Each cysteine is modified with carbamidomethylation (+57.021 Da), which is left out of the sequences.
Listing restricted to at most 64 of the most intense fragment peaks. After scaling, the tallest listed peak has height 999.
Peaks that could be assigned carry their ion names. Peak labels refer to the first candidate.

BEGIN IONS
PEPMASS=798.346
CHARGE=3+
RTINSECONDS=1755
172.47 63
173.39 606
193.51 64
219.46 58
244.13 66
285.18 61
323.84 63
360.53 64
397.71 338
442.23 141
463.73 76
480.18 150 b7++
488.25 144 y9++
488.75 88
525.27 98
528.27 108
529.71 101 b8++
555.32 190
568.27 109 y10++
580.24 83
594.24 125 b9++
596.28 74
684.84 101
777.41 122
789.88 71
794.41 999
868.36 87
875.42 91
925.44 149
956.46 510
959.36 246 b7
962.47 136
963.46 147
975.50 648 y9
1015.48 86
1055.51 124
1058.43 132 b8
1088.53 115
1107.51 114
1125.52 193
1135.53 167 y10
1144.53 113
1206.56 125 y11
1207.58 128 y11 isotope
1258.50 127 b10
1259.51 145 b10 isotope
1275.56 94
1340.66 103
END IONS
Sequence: CIHCDLCVEACPTEAITESK - high
Modifications: only the fixed ones; Cleavages seen: 5 of 19; Species: Ferrimicrobium acidiphilum

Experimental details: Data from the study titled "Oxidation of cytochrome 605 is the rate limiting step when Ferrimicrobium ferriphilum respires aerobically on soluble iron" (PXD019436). The specimen is from Ferrimicrobium acidiphilum DSM 19497. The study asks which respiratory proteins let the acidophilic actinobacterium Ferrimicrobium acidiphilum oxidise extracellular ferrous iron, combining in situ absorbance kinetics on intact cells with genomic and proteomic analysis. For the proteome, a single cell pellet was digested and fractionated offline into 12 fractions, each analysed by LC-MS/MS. Recorded for this sample: run type: fraction series; strain: DSM 19497; material: cells; fraction: basic reverse phase fraction 06. Digested with trypsin. These are HCD spectra acquired on Orbitrap Fusion.